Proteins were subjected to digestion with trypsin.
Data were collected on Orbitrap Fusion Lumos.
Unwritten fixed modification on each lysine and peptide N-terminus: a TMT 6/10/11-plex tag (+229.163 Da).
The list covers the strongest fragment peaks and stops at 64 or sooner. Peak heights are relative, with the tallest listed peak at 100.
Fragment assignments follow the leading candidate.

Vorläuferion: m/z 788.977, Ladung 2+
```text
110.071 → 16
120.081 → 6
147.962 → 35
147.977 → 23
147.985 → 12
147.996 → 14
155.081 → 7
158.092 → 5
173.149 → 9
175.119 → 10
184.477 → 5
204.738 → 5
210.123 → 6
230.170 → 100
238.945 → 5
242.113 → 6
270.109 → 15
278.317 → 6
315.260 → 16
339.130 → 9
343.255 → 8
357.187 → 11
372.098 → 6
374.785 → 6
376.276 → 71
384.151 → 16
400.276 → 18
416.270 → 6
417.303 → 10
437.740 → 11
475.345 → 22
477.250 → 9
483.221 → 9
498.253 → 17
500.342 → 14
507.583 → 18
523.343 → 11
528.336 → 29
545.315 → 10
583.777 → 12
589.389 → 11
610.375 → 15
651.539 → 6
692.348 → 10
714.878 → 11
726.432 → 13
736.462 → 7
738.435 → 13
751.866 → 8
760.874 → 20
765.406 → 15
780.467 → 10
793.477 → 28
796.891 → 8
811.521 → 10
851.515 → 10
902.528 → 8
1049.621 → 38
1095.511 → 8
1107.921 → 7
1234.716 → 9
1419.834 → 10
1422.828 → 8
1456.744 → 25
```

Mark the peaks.
  376.28 y1
  523.34 y2
  610.38 y3
  738.44 y4
  851.52 y5
  1049.62 y7
  1234.72 y9
  343.26 b1
  400.28 b2
  528.34 b3
  726.43 b5
  315.26 a1
  500.34 a3
  780.47 prec-NH3++
  120.08 immonium F
  230.17 intact tag

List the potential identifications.
LGQPTIQSFK
Confidence: secure, 99%

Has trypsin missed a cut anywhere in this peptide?
No.

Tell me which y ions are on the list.
y1, y2, y3, y4, y5, y7 and y9.